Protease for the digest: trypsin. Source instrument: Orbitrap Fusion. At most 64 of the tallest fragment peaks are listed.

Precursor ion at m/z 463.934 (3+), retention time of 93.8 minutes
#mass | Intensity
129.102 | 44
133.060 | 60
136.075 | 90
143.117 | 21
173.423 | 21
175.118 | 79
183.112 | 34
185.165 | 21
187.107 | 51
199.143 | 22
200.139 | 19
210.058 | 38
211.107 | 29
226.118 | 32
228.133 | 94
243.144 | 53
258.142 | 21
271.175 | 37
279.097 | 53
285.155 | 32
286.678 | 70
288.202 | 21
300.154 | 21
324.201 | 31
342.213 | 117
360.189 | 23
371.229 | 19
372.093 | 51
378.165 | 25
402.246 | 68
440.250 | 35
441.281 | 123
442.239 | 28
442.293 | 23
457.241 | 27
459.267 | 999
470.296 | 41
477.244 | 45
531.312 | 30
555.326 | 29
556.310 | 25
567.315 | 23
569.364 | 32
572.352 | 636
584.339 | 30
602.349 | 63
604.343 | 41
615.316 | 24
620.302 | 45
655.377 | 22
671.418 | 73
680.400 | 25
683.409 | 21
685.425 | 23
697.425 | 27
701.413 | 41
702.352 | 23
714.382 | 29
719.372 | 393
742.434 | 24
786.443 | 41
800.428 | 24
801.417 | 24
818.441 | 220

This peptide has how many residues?
The peptide is 12 residues long.

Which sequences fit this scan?
NKVVYDVLGNLR, high

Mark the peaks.
- 136.075: immonium Y
- 175.118: y1
- 199.143: int. VV
- 200.139: int. NL-CO
- 226.118: b2-NH3
- 228.133: int. NL
- 243.144: b2
- 271.175: y2-NH3
- 279.097: int. YD
- 285.155: int. LGN
- 286.678: y5++
- 288.202: y2
- 324.201: b3-H2O
- 342.213: b3
- 360.189: b6++
- 378.165: int. VYD
- 402.246: y3
- 441.281: b4
- 442.239: y4-NH3
- 459.267: y4
- 555.326: y5-NH3
- 572.352: y5
- 604.343: b5
- 671.418: y6
- 719.372: b6
- 786.443: y7
- 800.428: b7-H2O
- 801.417: b7-NH3
- 818.441: b7

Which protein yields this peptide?
Aspartate--tRNA(Asp/Asn) ligase (aspS, A0AA41K747, Enterocloster citroniae), residues 406 to 417 (other genes whose proteins hold it: 1).

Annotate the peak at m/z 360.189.
The m/z 360.189 peak is b6++, meaning the first 6 residues (NKVVYD), charge 2+.

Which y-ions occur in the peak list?
y1, y2, y3, y4, y5, y6 and y7.